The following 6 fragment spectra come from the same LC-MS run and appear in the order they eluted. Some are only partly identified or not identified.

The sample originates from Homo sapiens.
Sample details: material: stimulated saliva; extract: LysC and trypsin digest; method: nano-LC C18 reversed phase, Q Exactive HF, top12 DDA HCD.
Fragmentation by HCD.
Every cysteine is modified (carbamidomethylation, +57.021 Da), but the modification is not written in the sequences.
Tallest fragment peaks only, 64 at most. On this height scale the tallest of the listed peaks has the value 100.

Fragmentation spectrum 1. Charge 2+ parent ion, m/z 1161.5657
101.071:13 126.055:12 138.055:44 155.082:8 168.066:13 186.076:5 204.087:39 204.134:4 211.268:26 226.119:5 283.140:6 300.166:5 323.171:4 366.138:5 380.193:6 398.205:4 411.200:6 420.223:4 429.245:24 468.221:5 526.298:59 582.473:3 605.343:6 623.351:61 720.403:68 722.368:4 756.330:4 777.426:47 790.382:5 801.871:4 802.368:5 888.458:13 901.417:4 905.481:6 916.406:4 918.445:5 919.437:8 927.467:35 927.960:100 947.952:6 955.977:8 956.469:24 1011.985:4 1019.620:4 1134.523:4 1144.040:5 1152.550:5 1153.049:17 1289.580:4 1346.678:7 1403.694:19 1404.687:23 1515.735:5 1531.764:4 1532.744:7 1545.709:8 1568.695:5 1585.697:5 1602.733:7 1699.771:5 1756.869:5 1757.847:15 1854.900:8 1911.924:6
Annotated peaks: y2 +GK (204.134), y4 +PQ (429.245), y5 +P (526.298), y6 +P (623.351), y7 +P (720.403), y8 +G (777.426), y9 +Q (905.481), y13 (1346.678), y14 +G (1403.694), y15 +Q(deam) (1532.744), y17 +PQ (1757.847), y18 +P (1854.900), y18++ (927.960), y19 +G (1911.924), y19++ (956.469), b2 +GP (155.082), b3 +Q (283.140), b4 +Q (411.200), b5 +G (468.221), b8 +PPQ (790.382), b9 +Q(deam) (919.437), b13 (1289.580), b15 +QQ (1545.709), b16 +G (1602.733), b17 +P (1699.771), y9-NH3 (888.458), y15-NH3 (1515.735), y19-NH3++ (947.952), y20-NH3++ (1011.985), b9-H2O (901.417), b16-NH3 (1585.697), precursor-H2O++ (1152.550), precursor-NH3++ (1153.049), internal-PQ (226.119), internal-PPQ (323.171), internal-QGPP (380.193), internal-PPPQ (420.223), imm Q (101.071), y14 iso1 (1404.687)
Putative peptide: GPQQGPPQQ(deam)GGQQQQGPPPPQGK (0.50) or GPQQGPPQQGGQQ(deam)QQGPPPPQGK (0.25) or GPQQGPPQQGGQ(deam)QQQGPPPPQGK (0.15)
Precursor neutral mass: 2321.117 Da

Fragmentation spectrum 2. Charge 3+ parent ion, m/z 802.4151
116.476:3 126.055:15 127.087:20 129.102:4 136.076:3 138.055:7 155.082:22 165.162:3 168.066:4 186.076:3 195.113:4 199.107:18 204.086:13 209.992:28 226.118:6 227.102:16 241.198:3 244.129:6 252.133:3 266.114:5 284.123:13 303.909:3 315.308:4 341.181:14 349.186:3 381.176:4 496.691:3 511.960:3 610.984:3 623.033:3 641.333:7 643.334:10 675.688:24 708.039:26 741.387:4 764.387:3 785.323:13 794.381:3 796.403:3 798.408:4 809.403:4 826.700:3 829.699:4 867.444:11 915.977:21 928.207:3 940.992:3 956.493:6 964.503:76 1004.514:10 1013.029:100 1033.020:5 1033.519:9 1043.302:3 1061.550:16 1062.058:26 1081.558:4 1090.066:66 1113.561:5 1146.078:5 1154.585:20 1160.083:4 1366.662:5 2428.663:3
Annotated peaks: y2 +PQ (244.129), y3 +P (341.181), y9 (1004.514), y16++ (867.444), y17++ +P (915.977), y18++ +P (964.503), y19++ +P (1013.029), y20++ +P (1061.550), y20+++ (708.039), y21++ +G (1090.066), y22++ +Q(deam) (1154.585), b2 +PQ(deam) (227.102), b3 +G (284.123), b4 +P (381.176), b20++ (1033.020), b21++ +P (1081.558), y2-H2O (226.118), y22-NH3++ (1146.078), b3-H2O (266.114), a2 (199.107), precursor-H2O+++ (796.403), internal-GP-CO (127.087), internal-GP (155.082), internal-PP (195.113), internal-GPP (252.133), internal-GPPP (349.186), b20++ iso1 (1033.519), y20++ iso1 (1062.058)
Putative peptide: PQ(deam)GPPPPPQGGRPHRPPQGQPPQ (0.90)
Chemical formula: C106H161N35O30 | Error: +3.6 ppm | Bonds covered: 10 of 22 | Precursor neutral mass: 2404.223 Da

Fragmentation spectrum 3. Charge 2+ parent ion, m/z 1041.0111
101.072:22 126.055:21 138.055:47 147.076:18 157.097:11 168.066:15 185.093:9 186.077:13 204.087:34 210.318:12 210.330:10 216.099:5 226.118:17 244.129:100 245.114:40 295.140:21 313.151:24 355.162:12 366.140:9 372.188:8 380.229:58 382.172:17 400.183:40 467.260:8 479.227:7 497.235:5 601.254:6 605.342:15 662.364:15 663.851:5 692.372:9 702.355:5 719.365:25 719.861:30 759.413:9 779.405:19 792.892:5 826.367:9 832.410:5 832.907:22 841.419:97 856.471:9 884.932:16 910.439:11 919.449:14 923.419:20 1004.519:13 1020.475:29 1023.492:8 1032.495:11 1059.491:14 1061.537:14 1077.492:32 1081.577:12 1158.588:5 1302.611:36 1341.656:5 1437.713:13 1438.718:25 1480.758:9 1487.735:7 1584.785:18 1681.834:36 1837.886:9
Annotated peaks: y1 +Q (147.076), y2 +P (244.129), y3 +Q (372.188), y6 +GGN(deam) (601.254), y8 +PQ (826.367), y9 +P (923.419), y10 +P (1020.475), y11 +G (1077.492), y13 +PQ (1302.611), y15 +GK (1487.735), y16 +P (1584.785), y16++ (792.892), y17 +P (1681.834), y17++ (841.419), y18++ +S (884.932), b2 +SP (185.093), b3 +Q (313.151), b4 +S (400.183), b5 +P (497.235), b8 +PGK (779.405), b10 +PQ (1004.519), b11 +G (1061.537), b12 +P (1158.588), b15 +PPQ (1480.758), b19 (1837.886), b19++ (919.449), y2-H2O (226.118), y3-NH3 (355.162), y17-NH3++ (832.907), b3-H2O (295.140), b4-H2O (382.172), b5-H2O (479.227), b19-H2O++ (910.439), a2 (157.097), precursor-NH3++ (1032.495), internal-QS (216.099), internal-PPGK (380.229), internal-PPGKPQ (605.342), imm Q (101.072)
Putative peptide: SPQSPPGKPQGPPPQGGN(deam)QPQ (0.95)
Chemical formula: C89H137N27O31 | Error: +4.9 ppm | Bonds covered: 14 of 20 | Precursor neutral mass: 2080.008 Da

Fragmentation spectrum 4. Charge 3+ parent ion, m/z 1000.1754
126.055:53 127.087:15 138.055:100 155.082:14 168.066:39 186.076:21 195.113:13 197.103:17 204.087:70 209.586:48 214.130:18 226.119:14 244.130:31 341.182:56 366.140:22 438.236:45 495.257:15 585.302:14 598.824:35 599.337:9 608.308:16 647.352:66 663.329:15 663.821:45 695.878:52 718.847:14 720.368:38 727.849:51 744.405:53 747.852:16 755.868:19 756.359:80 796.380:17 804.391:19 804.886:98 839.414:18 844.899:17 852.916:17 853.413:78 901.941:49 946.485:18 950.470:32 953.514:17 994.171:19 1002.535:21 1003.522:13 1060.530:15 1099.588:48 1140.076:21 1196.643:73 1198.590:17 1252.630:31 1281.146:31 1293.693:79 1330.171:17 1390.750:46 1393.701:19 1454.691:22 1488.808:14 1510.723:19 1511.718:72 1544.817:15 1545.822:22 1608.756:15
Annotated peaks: y2 +PQ (244.130), y3 +P (341.182), y4 +P (438.236), y5 +G (495.257), y7 +PQ (720.368), y10 +PGK (1002.535), y11 +P (1099.588), y12 +P (1196.643), y12++ (598.824), y13 +P (1293.693), y13++ (647.352), y14 +P (1390.750), y14++ (695.878), y15++ +P (744.405), y16 +G (1544.817), b2 +GR (214.130), b9 (946.485), b11 +GG (1060.530), b13++ +HQ (663.329), b14 +Q(deam) (1454.691), b14++ (727.849), b15 +G (1511.718), b15++ (756.359), b16 +P (1608.756), b16++ (804.886), b17++ +P (853.413), b18++ +P (901.941), b19++ +P (950.470), b23++ (1140.076), b25++ +PQ (1252.630), b26++ +G (1281.146), y2-H2O (226.119), b2-NH3 (197.103), b14-H2O++ (718.847), b15-NH3++ (747.852), b16-NH3++ (796.380), b17-NH3++ (844.899), precursor-H2O+++ (994.171), internal-GP-CO (127.087), internal-GP (155.082), internal-PP (195.113), y16 iso1 (1545.822)
Putative peptide: GRPQGPPQQGGHQQ(deam)GPPPPPPGKPQGPPPQ (0.50) or GRPQGPPQQGGHQ(deam)QGPPPPPPGKPQGPPPQ (0.45)
Precursor neutral mass: 2997.504 Da

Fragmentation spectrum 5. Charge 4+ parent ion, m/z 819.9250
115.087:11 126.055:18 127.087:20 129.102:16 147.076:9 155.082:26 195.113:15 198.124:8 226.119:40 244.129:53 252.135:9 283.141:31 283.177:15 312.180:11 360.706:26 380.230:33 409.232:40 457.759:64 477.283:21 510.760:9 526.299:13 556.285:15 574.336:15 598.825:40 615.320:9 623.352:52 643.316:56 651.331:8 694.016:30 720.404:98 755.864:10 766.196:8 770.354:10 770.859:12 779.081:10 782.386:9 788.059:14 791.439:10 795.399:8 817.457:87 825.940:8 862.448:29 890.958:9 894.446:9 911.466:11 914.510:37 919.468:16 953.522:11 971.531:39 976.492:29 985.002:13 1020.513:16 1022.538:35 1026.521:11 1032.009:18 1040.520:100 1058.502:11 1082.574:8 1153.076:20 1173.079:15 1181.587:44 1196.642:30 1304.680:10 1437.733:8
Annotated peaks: y1 +Q (147.076), y2 +P (244.129), y5 +PGK (526.299), y6 +P (623.352), y6++ (312.180), y7 +P (720.404), y7++ (360.706), y8 +P (817.457), y8++ (409.232), y9 +P (914.510), y9++ (457.759), y10 +G (971.531), y12 +PQ (1196.642), y12++ (598.825), b5 (556.285), b6 +S (643.316), b9 +PPG (894.446), b10 +K (1022.538), b13 +PQG (1304.680), b17++ (862.448), b18++ +G (890.958), b19++ +G (919.468), b20++ +N (976.492), b20+++ (651.331), b21++ +Q (1040.520), b21+++ (694.016), b23++ +PQ (1153.076), b24++ +G (1181.587), b24+++ (788.059), y2-H2O (226.119), y11-NH3 (1082.574), b12-H2O++ (615.320), b21-NH3++ (1032.009), b24-NH3++ (1173.079), internal-PG-CO (127.087), internal-PG (155.082), internal-PP (195.113), internal-PPG (252.135), internal-PQG (283.141), internal-PGK (283.177), internal-PPGK (380.230), internal-PPGKP (477.283), internal-PPPPGK (574.336)
Putative peptide: SRSPQSPPGKPQGPPPQGGNQPQGPPPPPGKPQ isolated at M+1 (0.90)
Chemical formula: C143H223N45O44 | Bonds covered: 18 of 32 | Precursor neutral mass: 3275.671 Da (M+1 peak)

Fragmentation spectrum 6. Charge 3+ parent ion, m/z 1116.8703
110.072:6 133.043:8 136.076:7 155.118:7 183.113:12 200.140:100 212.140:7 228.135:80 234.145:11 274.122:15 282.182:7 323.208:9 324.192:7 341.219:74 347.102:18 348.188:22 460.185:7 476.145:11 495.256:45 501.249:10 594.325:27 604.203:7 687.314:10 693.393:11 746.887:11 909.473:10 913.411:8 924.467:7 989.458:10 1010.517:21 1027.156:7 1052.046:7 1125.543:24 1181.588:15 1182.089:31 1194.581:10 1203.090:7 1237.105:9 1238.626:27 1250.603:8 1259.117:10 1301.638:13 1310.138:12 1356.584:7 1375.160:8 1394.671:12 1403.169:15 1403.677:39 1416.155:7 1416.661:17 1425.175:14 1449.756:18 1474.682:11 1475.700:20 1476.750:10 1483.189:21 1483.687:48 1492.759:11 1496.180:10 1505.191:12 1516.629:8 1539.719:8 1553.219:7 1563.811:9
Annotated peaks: y2 +SK (234.145), y3 +N (348.188), y4 +F (495.256), y5 +V (594.325), y6 +V (693.393), y8 +SE (909.473), y9 +T (1010.517), y10 +D (1125.543), y11 +L (1238.626), y13 +PR(cit) (1492.759), y13++ (746.887), y22++ (1203.090), b2 +NL (228.135), b3 +L (341.219), b4 +C (501.249), b6 +GE (687.314), y22-NH3++ (1194.581), y26-NH3++ (1416.155), y27-NH3++ (1496.180), b3-H2O (323.208), b3-NH3 (324.192), a2 (200.140), internal-LC (274.122), internal-CGE (347.102), internal-LCGE (460.185), internal-CGEE (476.145), imm H (110.072), imm C(cam) (133.043), y26-NH3++ iso1 (1416.661)
Putative peptide: NLLCGEEQGSDAALHFNPR(cit)LDTSEVVFNSK (0.95)
Chemical formula: C143H222N40O51S | Error: +4.8 ppm | Bonds covered: 15 of 29 | Precursor neutral mass: 3347.589 Da